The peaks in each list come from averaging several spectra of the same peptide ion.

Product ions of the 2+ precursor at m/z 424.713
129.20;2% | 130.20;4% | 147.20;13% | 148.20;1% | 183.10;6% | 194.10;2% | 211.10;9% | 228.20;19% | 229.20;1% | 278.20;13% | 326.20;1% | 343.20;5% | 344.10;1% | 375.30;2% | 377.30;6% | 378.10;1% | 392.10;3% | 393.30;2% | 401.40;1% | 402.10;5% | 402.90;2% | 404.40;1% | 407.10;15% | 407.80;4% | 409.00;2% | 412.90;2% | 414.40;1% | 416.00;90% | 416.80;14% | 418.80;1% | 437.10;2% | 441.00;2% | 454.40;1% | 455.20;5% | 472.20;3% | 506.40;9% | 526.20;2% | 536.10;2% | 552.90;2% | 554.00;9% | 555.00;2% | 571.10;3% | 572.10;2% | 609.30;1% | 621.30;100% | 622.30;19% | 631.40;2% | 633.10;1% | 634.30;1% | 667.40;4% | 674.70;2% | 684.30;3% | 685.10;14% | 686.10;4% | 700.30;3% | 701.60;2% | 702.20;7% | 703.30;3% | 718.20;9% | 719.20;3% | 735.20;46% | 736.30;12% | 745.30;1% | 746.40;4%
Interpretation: LNDEVMK - 99%
Modifications: none
Chemical formula: C35H61N9O13S
Matched intensity: 69%
Bonds covered: 6 of 6
From protein: Small ribosomal subunit protein uS5 (rps2, O74892)
Location: 75-81
Order taken from the database: none
Fragment annotation:
ion	m/z
y1-H2O+	129.20
y1-NH3+	130.20
y1+	147.20
b2-NH3+	211.10
b2+	228.20
y2+	278.20
b3+	343.20
y3+	377.30
y3+ isotope	378.10
precursor-H2O++	416.00
b4-NH3+	455.20
b4+	472.20
y4+	506.40
y5+	621.30
y5+ isotope	622.30
b6-H2O+	684.30
y6+	735.20
y6+ isotope	736.30

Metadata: The sample comes from Schizosaccharomyces pombe. Which fragmentation method? CID. Fragments were measured at unit resolution, so match them within 0.5 m/z.